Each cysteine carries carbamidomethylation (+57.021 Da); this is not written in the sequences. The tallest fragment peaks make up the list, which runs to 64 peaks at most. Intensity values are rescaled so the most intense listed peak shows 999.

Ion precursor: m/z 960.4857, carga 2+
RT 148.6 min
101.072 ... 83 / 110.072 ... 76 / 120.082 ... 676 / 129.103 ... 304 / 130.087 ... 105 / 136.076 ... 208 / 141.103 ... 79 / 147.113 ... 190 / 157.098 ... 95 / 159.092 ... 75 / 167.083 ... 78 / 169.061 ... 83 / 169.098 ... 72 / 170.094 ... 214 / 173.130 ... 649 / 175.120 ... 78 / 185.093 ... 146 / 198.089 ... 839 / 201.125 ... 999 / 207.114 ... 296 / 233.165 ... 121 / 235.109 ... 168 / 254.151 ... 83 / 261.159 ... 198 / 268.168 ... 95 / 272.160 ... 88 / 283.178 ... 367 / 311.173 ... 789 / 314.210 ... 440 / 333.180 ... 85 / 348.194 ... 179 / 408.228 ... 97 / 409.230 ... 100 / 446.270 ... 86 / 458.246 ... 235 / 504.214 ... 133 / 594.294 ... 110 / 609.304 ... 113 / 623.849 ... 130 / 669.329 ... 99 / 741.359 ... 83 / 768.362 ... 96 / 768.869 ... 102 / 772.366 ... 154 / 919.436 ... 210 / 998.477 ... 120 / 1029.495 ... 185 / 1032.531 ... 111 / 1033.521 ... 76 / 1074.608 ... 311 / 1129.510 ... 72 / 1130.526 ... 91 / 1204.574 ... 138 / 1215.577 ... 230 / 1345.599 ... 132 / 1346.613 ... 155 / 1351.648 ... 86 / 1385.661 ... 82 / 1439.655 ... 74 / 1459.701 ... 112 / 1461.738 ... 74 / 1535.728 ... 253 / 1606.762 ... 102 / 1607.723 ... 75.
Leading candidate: SIIAPSFGDIFYNNSFK - 0.99
Molecular formula: C91H130N20O26
Calculated monoisotopic mass: 1918.9465 Da
Mass error: +5.4 ppm
Precursor neutral mass: 1918.957 Da
Marked peaks: 120.082 (imm F), 129.103 (y1-H2O), 130.087 (y1-NH3), 136.076 (imm Y), 147.113 (y1), 173.130 (a2), 201.125 (b2), 314.210 (b3), 504.214 (internal PSFGD), 609.304 (y5), 768.362 (y13^2+), 768.869 (y13^2+ iso1), 772.366 (y6), 919.436 (y7), 1032.531 (y8), 1130.526 (y9-NH3), 1204.574 (y10), 1351.648 (y11), 1535.728 (y13), 1606.762 (y14)

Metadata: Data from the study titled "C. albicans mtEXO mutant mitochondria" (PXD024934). Material from Candida albicans was analysed. Sample details: material: isolated mitochondria; extract: FASP trypsin digest. Digest: trypsin. The fragmentation method was HCD, and the measurements were made on LTQ Orbitrap Elite.